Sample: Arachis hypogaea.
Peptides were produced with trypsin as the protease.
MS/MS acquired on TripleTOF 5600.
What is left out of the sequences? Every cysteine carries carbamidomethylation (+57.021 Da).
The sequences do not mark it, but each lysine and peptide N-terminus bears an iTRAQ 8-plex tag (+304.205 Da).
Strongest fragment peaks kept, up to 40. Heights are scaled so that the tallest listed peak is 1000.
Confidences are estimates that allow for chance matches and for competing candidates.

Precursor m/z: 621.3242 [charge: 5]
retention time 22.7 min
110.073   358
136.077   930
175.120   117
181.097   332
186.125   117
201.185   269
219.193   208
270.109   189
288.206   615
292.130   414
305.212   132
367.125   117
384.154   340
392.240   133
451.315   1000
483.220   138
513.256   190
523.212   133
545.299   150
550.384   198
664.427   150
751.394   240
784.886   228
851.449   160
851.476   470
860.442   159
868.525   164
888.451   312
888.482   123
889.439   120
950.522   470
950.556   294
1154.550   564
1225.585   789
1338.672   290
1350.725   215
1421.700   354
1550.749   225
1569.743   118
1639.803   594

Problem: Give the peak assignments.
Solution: 110.073: H immonium, 270.109: internal PGD, 305.212: cleaved tag, 392.240: b1, 451.315: y1, 483.220: internal PGDNV, 513.256: b6 2+, 550.384: y2, 664.427: y3, 751.394: b4, 784.886: b11 2+, 851.476: y5-NH3, 868.525: y5, 888.451: b5, 950.556: y6-NH3, 1154.550: b7, 1225.585: b8, 1338.672: b9, 1350.725: y10, 1421.700: b10-H2O, 1550.749: b11-H2O, 1639.803: b12

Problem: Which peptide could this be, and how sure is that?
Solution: SVEMHHEALTEALPGDNVGFNVK
Posterior probability: 0.99

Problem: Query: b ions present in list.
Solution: b1, b4, b5, b6, b7, b8, b9, b11 and b12.